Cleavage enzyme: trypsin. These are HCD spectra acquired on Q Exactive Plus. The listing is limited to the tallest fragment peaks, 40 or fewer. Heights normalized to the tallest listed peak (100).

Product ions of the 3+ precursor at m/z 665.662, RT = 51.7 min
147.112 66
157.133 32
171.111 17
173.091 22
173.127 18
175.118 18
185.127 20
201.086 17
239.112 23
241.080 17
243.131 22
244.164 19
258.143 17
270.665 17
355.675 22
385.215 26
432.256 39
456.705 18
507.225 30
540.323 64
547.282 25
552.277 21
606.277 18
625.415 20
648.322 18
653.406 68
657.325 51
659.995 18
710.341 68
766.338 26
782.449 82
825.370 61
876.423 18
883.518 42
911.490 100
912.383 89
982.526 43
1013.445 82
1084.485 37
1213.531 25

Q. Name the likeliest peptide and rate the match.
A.
#1 AIRAQIEEATSDYDREK (99%)

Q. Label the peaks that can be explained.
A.
* 147.112 = y1
* 157.133 = a2
* 173.091 = AT internal
* 185.127 = b2
* 201.086 = EA internal
* 243.131 = IE internal
* 258.143 = y2-H2O
* 270.665 = b5++
* 355.675 = y5++
* 432.256 = y3
* 456.705 = y7++
* 507.225 = y8++
* 540.323 = b5
* 547.282 = y4
* 625.415 = a6
* 653.406 = b6
* 710.341 = y5
* 782.449 = b7
* 825.370 = y6
* 911.490 = b8
* 982.526 = b9
* 1013.445 = y8
* 1084.485 = y9
* 1213.531 = y10

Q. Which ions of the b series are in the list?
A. b2, b5, b6, b7, b8 and b9.

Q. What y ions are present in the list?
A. y1, y3, y4, y5, y6, y7, y8, y9 and y10.